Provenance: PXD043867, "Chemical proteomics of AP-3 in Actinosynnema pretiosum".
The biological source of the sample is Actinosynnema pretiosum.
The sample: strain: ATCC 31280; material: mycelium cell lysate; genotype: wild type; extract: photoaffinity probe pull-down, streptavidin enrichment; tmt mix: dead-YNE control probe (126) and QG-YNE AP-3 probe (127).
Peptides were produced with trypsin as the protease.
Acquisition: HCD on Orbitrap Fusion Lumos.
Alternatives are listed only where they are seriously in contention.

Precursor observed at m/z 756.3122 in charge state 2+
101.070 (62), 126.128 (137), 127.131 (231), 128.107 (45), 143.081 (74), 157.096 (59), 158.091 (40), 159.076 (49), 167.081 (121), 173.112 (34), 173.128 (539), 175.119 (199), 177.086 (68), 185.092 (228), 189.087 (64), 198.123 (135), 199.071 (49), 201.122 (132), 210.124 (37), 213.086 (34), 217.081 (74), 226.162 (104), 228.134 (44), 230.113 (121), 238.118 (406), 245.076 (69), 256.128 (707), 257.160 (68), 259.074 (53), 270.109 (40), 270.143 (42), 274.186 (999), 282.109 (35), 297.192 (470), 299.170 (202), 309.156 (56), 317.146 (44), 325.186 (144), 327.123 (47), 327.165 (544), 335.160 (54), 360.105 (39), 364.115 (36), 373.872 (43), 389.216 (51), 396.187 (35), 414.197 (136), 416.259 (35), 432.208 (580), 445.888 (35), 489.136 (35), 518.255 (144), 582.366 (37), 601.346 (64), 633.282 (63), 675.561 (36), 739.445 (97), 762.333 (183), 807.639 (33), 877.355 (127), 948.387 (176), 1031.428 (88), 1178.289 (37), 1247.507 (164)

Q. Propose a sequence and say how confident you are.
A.
#1 TVSEM[Oxidation]ADEDEDVR 99%

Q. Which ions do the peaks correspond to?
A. y1-NH3 (158.091) | a2 (173.128) | y1 (175.119) | b2 (201.122) | y2-NH3 (257.160) | b3-H2O (270.143) | y2 (274.186) | int(DED) (360.105) | int(SEM[Oxidation]) (364.115) | y3 (389.216) | y4 (518.255) | y5 (633.282) | y7 (877.355) | y8 (948.387) | y9-CH4SO (1031.428)

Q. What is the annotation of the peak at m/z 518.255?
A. The ion y4 gives the peak at m/z 518.255; it corresponds to the last 4 residues (EDVR), charge 1+.

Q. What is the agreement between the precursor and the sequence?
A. The mass error is +0.3 ppm, as the calculated m/z is 756.3119.

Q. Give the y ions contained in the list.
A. y1, y2, y3, y4, y5, y7 and y8.

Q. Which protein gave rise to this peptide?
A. PAC2 family protein (KCV87_08950, A0AA45LBB8), residues 240 to 252.